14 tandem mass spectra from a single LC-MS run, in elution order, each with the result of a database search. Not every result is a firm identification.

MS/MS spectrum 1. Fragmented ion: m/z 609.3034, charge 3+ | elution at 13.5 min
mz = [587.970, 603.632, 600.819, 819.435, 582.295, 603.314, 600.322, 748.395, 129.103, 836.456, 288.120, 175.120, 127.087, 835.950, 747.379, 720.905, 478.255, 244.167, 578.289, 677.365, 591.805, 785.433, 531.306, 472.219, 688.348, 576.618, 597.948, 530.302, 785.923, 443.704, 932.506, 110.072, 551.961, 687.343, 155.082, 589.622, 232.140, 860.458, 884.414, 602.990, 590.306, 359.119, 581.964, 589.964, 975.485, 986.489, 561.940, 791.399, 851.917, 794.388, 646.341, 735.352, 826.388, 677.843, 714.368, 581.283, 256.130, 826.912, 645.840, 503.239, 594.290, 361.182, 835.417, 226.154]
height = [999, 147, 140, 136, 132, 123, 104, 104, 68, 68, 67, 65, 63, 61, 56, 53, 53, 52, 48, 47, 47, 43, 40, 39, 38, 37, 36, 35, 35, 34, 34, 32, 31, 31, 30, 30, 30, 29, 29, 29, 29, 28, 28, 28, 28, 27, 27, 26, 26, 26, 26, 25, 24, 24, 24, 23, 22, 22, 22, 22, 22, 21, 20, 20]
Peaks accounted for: 175.120 -> y1 | 443.704 -> b7++ | 472.219 -> b4 | 581.283 -> b9++ | 603.632 -> prec-NH3+++ | 645.840 -> y10-CH4SO++ | 646.341 -> y10-CH4SO++ isotope | 677.843 -> y10++ | 688.348 -> b11++ | 735.352 -> y11++ | 826.388 -> b13++
Best match: RAEDREEFKLTM(ox)ER (confidence 90%)
Calculated monoisotopic mass: 1824.8788 Da
Precursor neutral mass: 1824.888 Da

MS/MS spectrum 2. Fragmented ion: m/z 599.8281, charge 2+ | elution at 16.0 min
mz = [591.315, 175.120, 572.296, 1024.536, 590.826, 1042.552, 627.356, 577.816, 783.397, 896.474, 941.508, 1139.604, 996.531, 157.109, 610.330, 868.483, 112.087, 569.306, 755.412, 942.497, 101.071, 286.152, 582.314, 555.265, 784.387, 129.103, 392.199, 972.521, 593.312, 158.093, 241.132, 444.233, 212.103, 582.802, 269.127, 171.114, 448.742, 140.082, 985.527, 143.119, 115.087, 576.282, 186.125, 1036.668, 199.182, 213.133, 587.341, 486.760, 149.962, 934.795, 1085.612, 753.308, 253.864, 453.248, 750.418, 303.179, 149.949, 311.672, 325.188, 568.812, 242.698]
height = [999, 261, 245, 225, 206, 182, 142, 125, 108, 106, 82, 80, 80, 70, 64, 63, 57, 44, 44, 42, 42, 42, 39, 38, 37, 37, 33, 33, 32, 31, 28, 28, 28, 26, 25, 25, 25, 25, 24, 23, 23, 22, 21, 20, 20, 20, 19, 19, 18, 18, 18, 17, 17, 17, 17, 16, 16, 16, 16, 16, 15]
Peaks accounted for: 101.071 -> imm(Q) | 112.087 -> imm(R-NH3) | 157.109 -> y1-H2O | 158.093 -> y1-NH3 | 175.120 -> y1 | 212.103 -> int. PN | 241.132 -> b2-NH3 | 286.152 -> y2-NH3 | 303.179 -> y2 | 325.188 -> int. PNL | 392.199 -> b6++ | 444.233 -> b3 | 448.742 -> b7++ | 453.248 -> int. QPNL | 555.265 -> b4-NH3 | 572.296 -> b4 | 590.826 -> prec-H2O++ | 591.315 -> prec-NH3++ | 610.330 -> y5-NH3 | 627.356 -> y5 | 755.412 -> y6 | 783.397 -> b6 | 868.483 -> a7 | 896.474 -> b7 | 941.508 -> y7 | 1024.536 -> b8 | 1042.552 -> y8
Best match: RTWQPNLQR (confidence 99%)
Calculated monoisotopic mass: 1197.6367 Da
Precursor neutral mass: 1197.642 Da

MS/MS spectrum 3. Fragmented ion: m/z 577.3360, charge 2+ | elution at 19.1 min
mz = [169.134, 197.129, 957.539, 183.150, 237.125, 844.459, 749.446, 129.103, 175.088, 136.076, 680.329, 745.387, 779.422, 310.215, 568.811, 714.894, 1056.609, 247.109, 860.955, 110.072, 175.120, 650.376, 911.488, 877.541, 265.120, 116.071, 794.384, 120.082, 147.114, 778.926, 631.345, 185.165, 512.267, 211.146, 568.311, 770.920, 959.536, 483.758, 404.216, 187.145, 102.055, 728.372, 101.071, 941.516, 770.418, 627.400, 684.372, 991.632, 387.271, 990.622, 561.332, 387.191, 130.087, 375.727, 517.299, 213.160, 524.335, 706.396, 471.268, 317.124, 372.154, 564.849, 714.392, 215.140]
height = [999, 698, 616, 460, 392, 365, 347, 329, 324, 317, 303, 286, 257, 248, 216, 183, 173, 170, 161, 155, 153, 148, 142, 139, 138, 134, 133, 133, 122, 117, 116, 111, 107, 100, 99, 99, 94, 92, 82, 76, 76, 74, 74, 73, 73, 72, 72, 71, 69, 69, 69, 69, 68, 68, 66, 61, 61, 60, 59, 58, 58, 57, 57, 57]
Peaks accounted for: 101.071 -> imm(Q) | 102.055 -> imm(E) | 129.103 -> y1-H2O | 130.087 -> y1-NH3 | 147.114 -> y1 | 169.134 -> a2 | 197.129 -> b2 | 310.215 -> b3 | 387.191 -> y3-NH3 | 404.216 -> y3 | 517.299 -> y4 | 631.345 -> y5 | 745.387 -> y6 | 844.459 -> y7 | 957.539 -> y8 | 1056.609 -> y9
Best match: PVLVNNLQEK (confidence 99%)
Calculated monoisotopic mass: 1152.6503 Da
Precursor neutral mass: 1152.657 Da

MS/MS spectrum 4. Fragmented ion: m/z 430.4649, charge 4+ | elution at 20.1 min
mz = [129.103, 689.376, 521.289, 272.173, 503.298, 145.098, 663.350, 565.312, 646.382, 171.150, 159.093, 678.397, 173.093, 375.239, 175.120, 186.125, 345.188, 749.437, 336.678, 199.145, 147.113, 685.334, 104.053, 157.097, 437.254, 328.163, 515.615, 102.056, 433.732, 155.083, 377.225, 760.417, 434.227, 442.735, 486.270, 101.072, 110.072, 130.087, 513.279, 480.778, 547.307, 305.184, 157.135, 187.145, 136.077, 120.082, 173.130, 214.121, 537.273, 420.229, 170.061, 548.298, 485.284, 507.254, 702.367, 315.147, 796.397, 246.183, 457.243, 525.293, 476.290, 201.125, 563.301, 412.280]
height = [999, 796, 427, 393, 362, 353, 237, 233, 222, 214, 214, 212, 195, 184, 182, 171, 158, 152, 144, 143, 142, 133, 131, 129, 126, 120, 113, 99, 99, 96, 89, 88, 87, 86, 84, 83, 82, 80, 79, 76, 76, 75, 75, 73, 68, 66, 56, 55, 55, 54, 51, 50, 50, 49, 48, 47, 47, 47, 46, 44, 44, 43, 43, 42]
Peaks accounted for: 102.056 -> a1 | 104.053 -> imm(M) | 110.072 -> imm(H) | 129.103 -> y1-H2O | 130.087 -> y1-NH3 | 147.113 -> y1 | 173.093 -> a2 | 246.183 -> y2 | 377.225 -> y3 | 420.229 -> y11+++ | 476.290 -> y4
Best match: EAMEHGMKTVEVMVK (confidence 90%)
Calculated monoisotopic mass: 1717.8201 Da
Precursor neutral mass: 1717.830 Da

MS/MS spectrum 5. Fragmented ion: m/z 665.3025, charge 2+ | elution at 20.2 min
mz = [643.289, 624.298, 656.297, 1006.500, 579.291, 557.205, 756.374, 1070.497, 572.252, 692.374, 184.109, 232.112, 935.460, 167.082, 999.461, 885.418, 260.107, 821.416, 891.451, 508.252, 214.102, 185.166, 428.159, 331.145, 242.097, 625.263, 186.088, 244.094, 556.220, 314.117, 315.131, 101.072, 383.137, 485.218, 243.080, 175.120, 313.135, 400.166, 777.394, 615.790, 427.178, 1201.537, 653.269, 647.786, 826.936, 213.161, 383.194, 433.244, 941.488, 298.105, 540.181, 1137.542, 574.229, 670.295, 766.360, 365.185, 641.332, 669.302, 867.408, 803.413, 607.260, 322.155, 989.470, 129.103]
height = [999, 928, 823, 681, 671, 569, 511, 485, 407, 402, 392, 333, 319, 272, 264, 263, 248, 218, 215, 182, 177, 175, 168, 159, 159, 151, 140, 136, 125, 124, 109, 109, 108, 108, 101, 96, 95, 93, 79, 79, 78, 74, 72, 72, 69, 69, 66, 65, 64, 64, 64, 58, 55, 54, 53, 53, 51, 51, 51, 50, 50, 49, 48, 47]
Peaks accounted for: 101.072 -> a1 | 175.120 -> y1 | 186.088 -> int. AN | 232.112 -> a2 | 242.097 -> b2-H2O | 243.080 -> b2-NH3 | 244.094 -> int. NE | 260.107 -> b2 | 313.135 -> b3-H2O | 314.117 -> b3-NH3 | 315.131 -> int. ANE | 322.155 -> y2 | 331.145 -> b3 | 427.178 -> b4-H2O | 428.159 -> b4-NH3 | 485.218 -> y3 | 508.252 -> y4-CH4SO | 556.220 -> b5-H2O | 557.205 -> b5-NH3 | 572.252 -> y4 | 574.229 -> b5 | 579.291 -> y5-CH4SO | 643.289 -> y5 | 656.297 -> prec-H2O++ | 669.302 -> b6-H2O | 670.295 -> b6-NH3 | 692.374 -> y6-CH4SO | 756.374 -> y6 | 821.416 -> y7-CH4SO | 867.408 -> y7-H2O | 885.418 -> y7 | 935.460 -> y8-CH4SO | 999.461 -> y8 | 1006.500 -> y9-CH4SO | 1070.497 -> y9 | 1137.542 -> y10-CH4SO | 1201.537 -> y10
Best match: QMANEIASYM(ox)R (confidence 99%)
Calculated monoisotopic mass: 1328.5853 Da
Precursor neutral mass: 1328.590 Da

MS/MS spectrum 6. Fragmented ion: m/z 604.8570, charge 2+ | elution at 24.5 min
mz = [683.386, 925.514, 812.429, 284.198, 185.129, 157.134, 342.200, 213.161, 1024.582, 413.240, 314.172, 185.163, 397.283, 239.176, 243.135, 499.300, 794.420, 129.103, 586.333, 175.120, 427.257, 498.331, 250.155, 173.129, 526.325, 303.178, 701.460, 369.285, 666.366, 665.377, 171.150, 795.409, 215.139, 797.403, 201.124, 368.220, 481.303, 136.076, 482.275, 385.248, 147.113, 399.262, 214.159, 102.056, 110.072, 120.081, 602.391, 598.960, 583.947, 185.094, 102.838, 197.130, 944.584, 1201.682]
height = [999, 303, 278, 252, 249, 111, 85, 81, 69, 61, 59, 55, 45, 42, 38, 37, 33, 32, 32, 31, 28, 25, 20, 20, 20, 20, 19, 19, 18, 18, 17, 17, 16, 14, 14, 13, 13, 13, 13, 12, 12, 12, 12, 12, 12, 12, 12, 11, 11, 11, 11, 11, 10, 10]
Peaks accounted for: 102.056 -> imm(E) | 157.134 -> a2 | 175.120 -> y1 | 185.094 -> int. PS | 185.129 -> b2 | 197.130 -> int. PV | 213.161 -> int. LV | 215.139 -> int. LE-CO | 243.135 -> int. LE | 284.198 -> b3 | 303.178 -> y3 | 342.200 -> y7++ | 369.285 -> a4 | 397.283 -> b4 | 482.275 -> y5-NH3 | 498.331 -> a5 | 499.300 -> y5 | 526.325 -> b5 | 586.333 -> y6 | 665.377 -> y7-H2O | 683.386 -> y7 | 794.420 -> y8-H2O | 795.409 -> y8-NH3 | 812.429 -> y8 | 925.514 -> y9 | 1024.582 -> y10
Best match: ALVLEPSPVGAR (confidence 99%)
Calculated monoisotopic mass: 1207.6925 Da
Precursor neutral mass: 1207.699 Da
Likely co-fragmented peptide: QIANNAGAEGSVVVEKVK (3+, m/z 605.00): 147.113 -> y1 | 602.391 -> y5 | 701.460 -> y6 | 944.584 -> y9 | 1201.682 -> y12

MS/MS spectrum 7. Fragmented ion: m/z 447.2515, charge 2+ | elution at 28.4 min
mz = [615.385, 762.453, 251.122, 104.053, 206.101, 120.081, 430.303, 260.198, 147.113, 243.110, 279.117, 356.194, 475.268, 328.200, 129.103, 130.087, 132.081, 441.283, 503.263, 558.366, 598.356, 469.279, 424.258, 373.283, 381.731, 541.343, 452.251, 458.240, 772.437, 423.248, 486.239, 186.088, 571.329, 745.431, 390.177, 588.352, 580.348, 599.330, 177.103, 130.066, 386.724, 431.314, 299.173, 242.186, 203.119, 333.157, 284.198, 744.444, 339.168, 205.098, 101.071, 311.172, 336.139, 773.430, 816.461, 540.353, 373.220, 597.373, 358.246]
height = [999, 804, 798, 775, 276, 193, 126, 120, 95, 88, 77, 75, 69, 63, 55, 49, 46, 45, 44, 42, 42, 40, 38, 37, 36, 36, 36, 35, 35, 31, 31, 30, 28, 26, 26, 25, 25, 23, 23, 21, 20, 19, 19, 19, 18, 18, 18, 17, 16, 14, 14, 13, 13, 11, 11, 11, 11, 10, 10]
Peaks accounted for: 101.071 -> imm(Q) | 104.053 -> imm(M) | 120.081 -> imm(F) | 129.103 -> y1-H2O | 130.087 -> y1-NH3 | 147.113 -> y1 | 177.103 -> int. FG-CO | 186.088 -> int. GQ | 205.098 -> int. FG | 242.186 -> y2-H2O | 243.110 -> int. GQG | 251.122 -> a2 | 260.198 -> y2 | 279.117 -> b2 | 284.198 -> int. GLL | 299.173 -> int. QGL | 333.157 -> int. FGQ | 336.139 -> b3 | 356.194 -> int. GQGL | 373.220 -> y7-NH3++ | 373.283 -> y3 | 381.731 -> y7++ | 390.177 -> int. FGQG | 430.303 -> y4 | 558.366 -> y5 | 598.356 -> y6-NH3 | 615.385 -> y6 | 745.431 -> y7-NH3 | 762.453 -> y7
Best match: MFGQGLLK (confidence 99%)
Calculated monoisotopic mass: 892.4841 Da
Precursor neutral mass: 892.488 Da

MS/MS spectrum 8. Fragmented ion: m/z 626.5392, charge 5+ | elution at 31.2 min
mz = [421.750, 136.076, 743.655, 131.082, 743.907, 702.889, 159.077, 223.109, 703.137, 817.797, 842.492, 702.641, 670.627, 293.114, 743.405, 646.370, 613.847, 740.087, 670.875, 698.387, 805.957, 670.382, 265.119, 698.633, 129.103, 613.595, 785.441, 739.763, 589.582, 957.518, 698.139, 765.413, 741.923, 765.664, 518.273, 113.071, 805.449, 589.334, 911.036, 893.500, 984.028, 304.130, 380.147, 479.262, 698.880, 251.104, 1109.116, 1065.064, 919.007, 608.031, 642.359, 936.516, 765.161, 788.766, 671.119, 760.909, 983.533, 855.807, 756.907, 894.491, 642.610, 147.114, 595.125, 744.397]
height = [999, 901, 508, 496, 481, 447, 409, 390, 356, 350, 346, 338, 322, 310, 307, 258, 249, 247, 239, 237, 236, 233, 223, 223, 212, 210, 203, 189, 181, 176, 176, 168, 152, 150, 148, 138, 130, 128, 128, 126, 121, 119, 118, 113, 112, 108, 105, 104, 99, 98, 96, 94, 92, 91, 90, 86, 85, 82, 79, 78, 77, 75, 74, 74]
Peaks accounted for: 129.103 -> y1-H2O | 131.082 -> a2 | 136.076 -> imm(Y) | 147.114 -> y1 | 159.077 -> b2 | 223.109 -> int. SY-CO | 251.104 -> int. SY | 265.119 -> int. YE-CO | 293.114 -> int. YE | 304.130 -> b3-H2O | 380.147 -> int. SYE | 421.750 -> y7++ | 479.262 -> y8++ | 518.273 -> y4 | 646.370 -> y5 | 741.923 -> y13++ | 785.441 -> y21+++ | 817.797 -> y22+++ | 842.492 -> y7 | 855.807 -> y23+++ | 893.500 -> y24+++ | 911.036 -> y16++ | 936.516 -> y25+++ | 957.518 -> y8
Best match: ASYEINPHGPNQPIKLEGLIDPVKGQWK (confidence 99%)
Calculated monoisotopic mass: 3127.6455 Da
Precursor neutral mass: 3127.660 Da

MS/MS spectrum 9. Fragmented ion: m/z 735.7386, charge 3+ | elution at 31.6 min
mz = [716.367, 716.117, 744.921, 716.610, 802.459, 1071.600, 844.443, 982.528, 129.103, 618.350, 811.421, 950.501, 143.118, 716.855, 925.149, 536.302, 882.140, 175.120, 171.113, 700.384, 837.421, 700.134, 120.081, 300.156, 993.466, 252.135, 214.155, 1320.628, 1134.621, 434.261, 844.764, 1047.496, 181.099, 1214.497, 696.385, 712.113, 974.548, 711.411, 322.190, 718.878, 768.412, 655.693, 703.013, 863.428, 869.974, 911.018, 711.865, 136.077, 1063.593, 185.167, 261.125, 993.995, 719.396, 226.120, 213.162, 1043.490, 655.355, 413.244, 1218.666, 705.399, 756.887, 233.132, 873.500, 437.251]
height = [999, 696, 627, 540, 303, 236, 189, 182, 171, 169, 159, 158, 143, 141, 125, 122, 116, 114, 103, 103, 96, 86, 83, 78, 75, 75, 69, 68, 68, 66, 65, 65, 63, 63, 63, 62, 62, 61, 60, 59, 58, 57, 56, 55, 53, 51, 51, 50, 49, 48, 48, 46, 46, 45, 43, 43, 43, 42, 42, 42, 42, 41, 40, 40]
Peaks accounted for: 120.081 -> imm(F) | 175.120 -> y1 | 437.251 -> y8++ | 536.302 -> y10++ | 705.399 -> y6 | 802.459 -> y7 | 837.421 -> b7 | 873.500 -> y8 | 950.501 -> b8 | 974.548 -> y9 | 1063.593 -> b9 | 1071.600 -> y10 | 1134.621 -> b10
Best match: AFEKFDVLLAPTAPSPAFKR (confidence 90%)
Calculated monoisotopic mass: 2204.1994 Da
Precursor neutral mass: 2204.194 Da

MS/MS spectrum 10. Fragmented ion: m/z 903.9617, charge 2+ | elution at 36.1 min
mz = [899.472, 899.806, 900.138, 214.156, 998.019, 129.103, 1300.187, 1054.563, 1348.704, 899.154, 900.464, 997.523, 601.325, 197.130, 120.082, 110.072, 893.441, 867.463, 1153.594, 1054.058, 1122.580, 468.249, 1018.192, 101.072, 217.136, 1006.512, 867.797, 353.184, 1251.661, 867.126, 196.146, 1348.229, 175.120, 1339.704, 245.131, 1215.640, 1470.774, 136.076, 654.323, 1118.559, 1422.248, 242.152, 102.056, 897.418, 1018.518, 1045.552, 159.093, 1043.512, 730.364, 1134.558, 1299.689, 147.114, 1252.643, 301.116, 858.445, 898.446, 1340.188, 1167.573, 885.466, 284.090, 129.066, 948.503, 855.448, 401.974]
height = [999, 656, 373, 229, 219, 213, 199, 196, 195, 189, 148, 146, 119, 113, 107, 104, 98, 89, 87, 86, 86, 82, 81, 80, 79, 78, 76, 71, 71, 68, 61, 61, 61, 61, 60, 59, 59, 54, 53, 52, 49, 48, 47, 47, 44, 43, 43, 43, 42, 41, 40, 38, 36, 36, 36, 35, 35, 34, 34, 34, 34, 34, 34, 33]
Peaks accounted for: 101.072 -> imm(Q) | 102.056 -> imm(E) | 120.082 -> imm(F) | 129.103 -> y1-H2O | 136.076 -> imm(Y) | 147.114 -> y1 | 159.093 -> imm(W) | 197.130 -> a2 | 468.249 -> b4 | 601.325 -> y5 | 654.323 -> b5 | 730.364 -> y6 | 893.441 -> y7 | 1006.512 -> y8 | 1153.594 -> y9
Best match: (pyro)-QIKDWFIYEPDLEK (confidence 90%)
Calculated monoisotopic mass: 1805.8876 Da
Precursor neutral mass: 1805.909 Da

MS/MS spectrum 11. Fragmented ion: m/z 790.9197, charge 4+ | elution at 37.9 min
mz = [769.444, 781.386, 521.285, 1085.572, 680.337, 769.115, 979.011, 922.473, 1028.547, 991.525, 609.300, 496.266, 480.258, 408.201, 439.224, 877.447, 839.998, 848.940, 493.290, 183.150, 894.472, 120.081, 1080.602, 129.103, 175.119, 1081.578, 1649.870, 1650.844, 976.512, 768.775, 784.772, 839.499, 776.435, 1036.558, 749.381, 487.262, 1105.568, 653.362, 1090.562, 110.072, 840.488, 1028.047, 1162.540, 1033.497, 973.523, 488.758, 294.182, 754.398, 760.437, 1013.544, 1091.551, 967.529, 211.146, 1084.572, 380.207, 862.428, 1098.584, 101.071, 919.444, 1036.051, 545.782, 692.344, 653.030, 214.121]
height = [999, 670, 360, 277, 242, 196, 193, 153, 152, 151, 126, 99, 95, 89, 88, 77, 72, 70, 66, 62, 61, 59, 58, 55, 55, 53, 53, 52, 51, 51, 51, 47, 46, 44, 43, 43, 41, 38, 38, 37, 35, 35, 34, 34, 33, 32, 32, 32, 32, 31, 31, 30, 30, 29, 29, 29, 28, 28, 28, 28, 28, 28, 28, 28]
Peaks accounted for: 101.071 -> imm(Q) | 110.072 -> imm(H) | 120.081 -> imm(F) | 175.119 -> y1 | 183.150 -> int. IP-CO | 211.146 -> int. IP | 214.121 -> int. VN | 380.207 -> a4 | 408.201 -> b4 | 439.224 -> b8++ | 480.258 -> y4 | 487.262 -> y9-H2O++ | 488.758 -> b9++ | 493.290 -> a5 | 496.266 -> y9++ | 521.285 -> b5 | 545.782 -> b10++ | 609.300 -> y5 | 680.337 -> y6 | 749.381 -> b7 | 781.386 -> y7 | 848.940 -> b16++ | 877.447 -> b8 | 894.472 -> y8 | 922.473 -> b17++ | 973.523 -> y9-H2O | 976.512 -> b9 | 979.011 -> b18++ | 991.525 -> y9 | 1028.547 -> b19++ | 1036.051 -> y19++ | 1036.558 -> y19++ isotope | 1084.572 -> y20-NH3++ | 1085.572 -> b20++ | 1090.562 -> b10 | 1105.568 -> y10
Best match: AAQHIPMQVNPATSHLFIVNPLTAESFAR (confidence 99%)
Calculated monoisotopic mass: 3159.6288 Da
Precursor neutral mass: 3159.650 Da

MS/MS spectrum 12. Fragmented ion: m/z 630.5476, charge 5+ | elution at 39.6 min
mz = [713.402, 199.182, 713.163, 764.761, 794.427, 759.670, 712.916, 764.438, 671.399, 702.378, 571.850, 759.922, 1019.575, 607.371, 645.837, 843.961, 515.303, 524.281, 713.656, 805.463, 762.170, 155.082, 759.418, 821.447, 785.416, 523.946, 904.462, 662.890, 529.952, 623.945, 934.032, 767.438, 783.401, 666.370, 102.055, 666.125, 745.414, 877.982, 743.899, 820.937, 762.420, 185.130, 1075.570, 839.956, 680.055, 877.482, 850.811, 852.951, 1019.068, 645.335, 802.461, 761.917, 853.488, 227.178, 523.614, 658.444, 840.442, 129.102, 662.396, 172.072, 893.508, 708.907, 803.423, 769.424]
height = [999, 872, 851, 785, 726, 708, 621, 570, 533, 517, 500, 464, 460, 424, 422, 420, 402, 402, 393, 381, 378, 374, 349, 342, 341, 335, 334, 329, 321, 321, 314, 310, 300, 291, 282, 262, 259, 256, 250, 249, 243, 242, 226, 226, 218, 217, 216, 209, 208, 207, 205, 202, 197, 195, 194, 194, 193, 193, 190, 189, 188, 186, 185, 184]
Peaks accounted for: 102.055 -> imm(E) | 172.072 -> b2 | 515.303 -> y9++ | 571.850 -> y10++ | 607.371 -> y11++ | 658.444 -> y6 | 662.396 -> y12-H2O++ | 662.890 -> y12-NH3++ | 671.399 -> y12++ | 767.438 -> y20+++ | 783.401 -> b14++ | 850.811 -> y22+++ | 893.508 -> y23+++ | 904.462 -> b16++
Best match: NGEGIQHIAFRVENLEQALEELKAKGVR (confidence 90%)
Calculated monoisotopic mass: 3147.6789 Da
Precursor neutral mass: 3147.702 Da

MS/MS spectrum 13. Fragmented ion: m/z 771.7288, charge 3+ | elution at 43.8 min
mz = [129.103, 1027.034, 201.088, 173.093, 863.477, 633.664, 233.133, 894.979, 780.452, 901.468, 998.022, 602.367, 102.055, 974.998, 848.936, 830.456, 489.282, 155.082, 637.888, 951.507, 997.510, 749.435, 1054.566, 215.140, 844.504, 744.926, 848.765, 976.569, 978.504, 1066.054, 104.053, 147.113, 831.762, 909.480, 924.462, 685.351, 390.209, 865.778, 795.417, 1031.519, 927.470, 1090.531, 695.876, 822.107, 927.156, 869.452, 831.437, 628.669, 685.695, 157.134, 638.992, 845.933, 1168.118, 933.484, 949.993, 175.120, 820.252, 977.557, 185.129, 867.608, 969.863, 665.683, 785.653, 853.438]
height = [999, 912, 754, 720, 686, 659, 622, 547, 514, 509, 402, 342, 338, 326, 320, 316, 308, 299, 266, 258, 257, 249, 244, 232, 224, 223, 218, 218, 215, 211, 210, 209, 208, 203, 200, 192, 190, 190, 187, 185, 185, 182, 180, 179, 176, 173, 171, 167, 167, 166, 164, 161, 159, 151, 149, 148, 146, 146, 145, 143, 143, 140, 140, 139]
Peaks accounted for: 102.055 -> imm(E) | 104.053 -> imm(M) | 175.120 -> y1 | 233.133 -> a2 | 695.876 -> y12++ | 901.468 -> y16++ | 949.993 -> y17++ | 978.504 -> y18++ | 1027.034 -> y19++
Best match: M(ox)LPGPPGWAPWFSEISVGGRR (confidence 90%)
Calculated monoisotopic mass: 2312.1524 Da
Precursor neutral mass: 2312.165 Da

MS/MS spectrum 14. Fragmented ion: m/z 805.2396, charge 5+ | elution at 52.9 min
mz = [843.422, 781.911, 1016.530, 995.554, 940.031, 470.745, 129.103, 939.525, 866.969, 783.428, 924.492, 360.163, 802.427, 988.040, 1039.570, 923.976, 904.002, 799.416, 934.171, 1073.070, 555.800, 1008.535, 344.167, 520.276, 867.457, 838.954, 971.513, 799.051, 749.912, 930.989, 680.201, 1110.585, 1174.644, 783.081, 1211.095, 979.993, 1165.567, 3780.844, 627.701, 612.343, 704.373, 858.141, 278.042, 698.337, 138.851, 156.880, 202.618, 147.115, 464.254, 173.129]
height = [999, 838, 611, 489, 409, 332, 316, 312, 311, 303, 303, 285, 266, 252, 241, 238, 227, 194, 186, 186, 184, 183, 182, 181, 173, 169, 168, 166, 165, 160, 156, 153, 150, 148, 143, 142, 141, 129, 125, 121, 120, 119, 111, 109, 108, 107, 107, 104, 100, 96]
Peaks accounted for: 129.103 -> y1-H2O | 147.115 -> y1 | 470.745 -> b9++ | 520.276 -> b10++ | 555.800 -> b11++ | 612.343 -> b12++ | 749.912 -> y14-CH4SO++ | 781.911 -> y14++ | 783.081 -> b24+++ | 843.422 -> b8 | 866.969 -> y16++ | 904.002 -> b17++ | 923.976 -> y17++ | 930.989 -> b18-NH3++ | 939.525 -> b18++ | 940.031 -> b18++ isotope | 971.513 -> y28+++ | 1016.530 -> y20++ | 1073.070 -> y21++ | 1110.585 -> b11
Best match: KVNGESLDPVALVEKLNALGGANGIGVVDM(ox)VENRLVGMK (confidence 70%); alternatively KVNGESLDPVALVEKLNALGGANGIGVVDMVENRLVGM(ox)K (confidence 15%)
Precursor neutral mass: 4021.162 Da

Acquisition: The origin of the sample is Desulfofundulus sp. TPOSR. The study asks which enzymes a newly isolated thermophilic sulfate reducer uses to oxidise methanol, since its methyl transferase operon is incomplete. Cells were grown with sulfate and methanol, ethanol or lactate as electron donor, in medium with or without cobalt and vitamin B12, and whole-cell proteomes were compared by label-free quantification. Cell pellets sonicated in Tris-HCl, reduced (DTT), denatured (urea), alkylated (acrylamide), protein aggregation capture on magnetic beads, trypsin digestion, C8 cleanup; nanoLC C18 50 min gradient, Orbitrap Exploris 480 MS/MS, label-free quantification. Conditions of this sample: strain: TPOSR (DSM 110707); genome: GCF_011393055.1; material: cells; treatment: lactate (20 mM) as electron donor; time: mid-exponential phase. The proteins had been digested by trypsin. The instrument in this experiment was Orbitrap Exploris 480; ions were fragmented by HCD.